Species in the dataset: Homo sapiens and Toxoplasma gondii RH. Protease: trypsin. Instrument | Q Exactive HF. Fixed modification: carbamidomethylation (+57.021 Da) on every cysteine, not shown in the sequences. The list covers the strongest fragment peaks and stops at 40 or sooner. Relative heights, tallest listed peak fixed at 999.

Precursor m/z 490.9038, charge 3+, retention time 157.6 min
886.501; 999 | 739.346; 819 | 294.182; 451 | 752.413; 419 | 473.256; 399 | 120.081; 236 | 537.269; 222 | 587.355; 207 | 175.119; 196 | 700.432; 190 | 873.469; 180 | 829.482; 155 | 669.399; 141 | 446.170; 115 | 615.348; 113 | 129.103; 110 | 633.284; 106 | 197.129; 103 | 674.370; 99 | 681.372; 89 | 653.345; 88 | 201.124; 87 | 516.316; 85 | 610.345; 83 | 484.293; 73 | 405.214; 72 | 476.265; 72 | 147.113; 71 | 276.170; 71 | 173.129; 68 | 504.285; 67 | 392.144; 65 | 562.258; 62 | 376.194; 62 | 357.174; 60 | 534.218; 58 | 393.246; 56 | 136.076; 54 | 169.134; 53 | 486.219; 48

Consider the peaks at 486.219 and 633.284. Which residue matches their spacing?
The difference is 147.065, which corresponds to phenylalanine (F), residue mass 147.068.

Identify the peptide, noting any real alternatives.
AAVDEFVAMNEFK
Certainty: confident

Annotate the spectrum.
{"739.346": "y6", "294.182": "y2", "120.081": "immonium F", "537.269": "y4", "446.170": "int(AMNE)", "129.103": "y1-H2O", "633.284": "b6", "405.214": "y3-H2O", "147.113": "y1", "276.170": "y2-H2O", "392.144": "int(DEF)", "357.174": "b4", "486.219": "b5"}